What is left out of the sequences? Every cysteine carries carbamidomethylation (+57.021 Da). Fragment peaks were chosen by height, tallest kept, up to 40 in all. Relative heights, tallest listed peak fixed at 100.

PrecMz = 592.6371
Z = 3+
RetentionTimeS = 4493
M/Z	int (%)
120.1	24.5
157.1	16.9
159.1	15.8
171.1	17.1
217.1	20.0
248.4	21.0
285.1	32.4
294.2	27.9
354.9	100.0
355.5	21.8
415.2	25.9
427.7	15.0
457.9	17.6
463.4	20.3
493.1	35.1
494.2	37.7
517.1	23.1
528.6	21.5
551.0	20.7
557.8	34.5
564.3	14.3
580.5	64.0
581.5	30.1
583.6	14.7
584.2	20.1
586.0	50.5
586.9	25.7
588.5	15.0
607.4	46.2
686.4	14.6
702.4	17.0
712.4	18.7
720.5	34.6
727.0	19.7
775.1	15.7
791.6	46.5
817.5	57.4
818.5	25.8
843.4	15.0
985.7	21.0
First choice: MIREGDDPAALLAEFK (confidence 0.99)
Modified residues: none
Calculated monoisotopic mass: 1774.8924 Da
Precursor error: -1.6 ppm
Share of listed intensity explained: 35%
Bond coverage: 8 of 15
From protein: N5-carboxyaminoimidazole ribonucleotide synthase (purK, A0AAX3WKE8)
Position in protein: 165-180
Species: Methylorubrum extorquens
Observed mass: 1774.889 Da
Order not shown by the fragments: M1-D6, A13-E14, F15-K16
Peak assignments:
m/z 294.2: y2
m/z 494.2: y4
m/z 607.4: y5
m/z 720.5: y6
m/z 791.6: y7
m/z 702.4: b6
m/z 817.5: b7
m/z 457.9: b8++
m/z 493.1: b9++
m/z 217.1: a2
m/z 120.1: imm F
m/z 818.5: b7 M+1

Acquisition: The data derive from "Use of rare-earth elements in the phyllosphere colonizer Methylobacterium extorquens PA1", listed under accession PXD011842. The sample was taken from Methylorubrum extorquens PA1. Digested with trypsin. Data were collected with HCD fragmentation on Orbitrap Fusion. The fragment scans are low resolution (about ±0.5 m/z).